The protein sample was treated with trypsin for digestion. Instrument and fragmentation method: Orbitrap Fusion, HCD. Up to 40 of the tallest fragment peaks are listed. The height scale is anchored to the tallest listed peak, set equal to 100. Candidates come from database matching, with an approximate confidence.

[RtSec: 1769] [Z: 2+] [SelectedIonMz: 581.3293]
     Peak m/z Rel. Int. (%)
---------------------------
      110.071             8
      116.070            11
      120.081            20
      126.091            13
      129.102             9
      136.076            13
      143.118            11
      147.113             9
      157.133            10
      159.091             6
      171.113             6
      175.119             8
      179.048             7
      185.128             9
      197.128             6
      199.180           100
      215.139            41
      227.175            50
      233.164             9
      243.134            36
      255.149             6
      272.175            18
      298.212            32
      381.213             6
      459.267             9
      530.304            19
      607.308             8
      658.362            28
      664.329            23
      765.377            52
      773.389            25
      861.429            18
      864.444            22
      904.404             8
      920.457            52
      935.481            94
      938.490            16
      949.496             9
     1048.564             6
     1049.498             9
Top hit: IIAVTGPEAYK
How sure: secure
Modifications: none | Molecular formula: C54H88N12O16 | Calculated mass: 1160.6441 Da | Error: -0.1 ppm | Matched intensity: 55% | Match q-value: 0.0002 | Residues the ladder does not order: P7-E8, A9-Y10
Explained peaks: 199.180 [a2], 935.481 [y9], 765.377 [y7], 227.175 [b2], 298.212 [b3], 664.329 [y6], 864.444 [y8], 136.076 [imm(Y)], 143.118 [int. AV-CO], 157.133 [int. IA-CO], 129.102 [y1-H2O], 147.113 [y1], 185.128 [int. IA], 607.308 [y5], 1048.564 [y10], 171.113 [int. AV], 381.213 [y3]